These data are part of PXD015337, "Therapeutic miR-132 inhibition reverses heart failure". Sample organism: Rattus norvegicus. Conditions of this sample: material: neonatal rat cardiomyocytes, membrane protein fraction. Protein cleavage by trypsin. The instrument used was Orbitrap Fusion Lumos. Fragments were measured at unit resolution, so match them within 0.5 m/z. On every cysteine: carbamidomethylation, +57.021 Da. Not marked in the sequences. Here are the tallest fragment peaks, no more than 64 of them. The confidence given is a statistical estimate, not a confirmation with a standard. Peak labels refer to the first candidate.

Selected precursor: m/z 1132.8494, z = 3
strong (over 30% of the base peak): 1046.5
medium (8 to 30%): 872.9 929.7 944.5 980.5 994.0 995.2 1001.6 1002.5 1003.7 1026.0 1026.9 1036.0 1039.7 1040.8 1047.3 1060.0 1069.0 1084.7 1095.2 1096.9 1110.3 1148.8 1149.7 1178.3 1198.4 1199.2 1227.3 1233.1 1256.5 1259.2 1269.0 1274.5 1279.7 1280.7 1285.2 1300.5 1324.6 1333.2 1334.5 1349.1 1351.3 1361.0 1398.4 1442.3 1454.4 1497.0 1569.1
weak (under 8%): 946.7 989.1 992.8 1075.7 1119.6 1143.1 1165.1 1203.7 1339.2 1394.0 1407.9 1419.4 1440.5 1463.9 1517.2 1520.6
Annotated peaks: 944.5 -> y9, 1001.6 -> y10, 1148.8 -> y11, 1279.7 -> y12, 1285.2 -> y23^2, 1349.1 -> y24^2, 1520.6 -> y28^2, 1569.1 -> y29^2, 1046.5 -> y29^3, 1227.3 -> b22^2, 1333.2 -> b24^2, 1002.5 -> y10 isotope, 1280.7 -> y12 isotope
Rank 1: LFPGGLDQKDMHGDSEYNIMFGPDICGPGTK, 90%
Molecular formula: C148H222N38O48S3; Theoretical neutral mass: 3395.5261 Da; Bond coverage: 9 of 30; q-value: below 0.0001; Observed mass: 3395.526 Da; Residues whose order the peaks leave open: L1-F2, G4-D7, K9-I19, P23-D24, I25-K31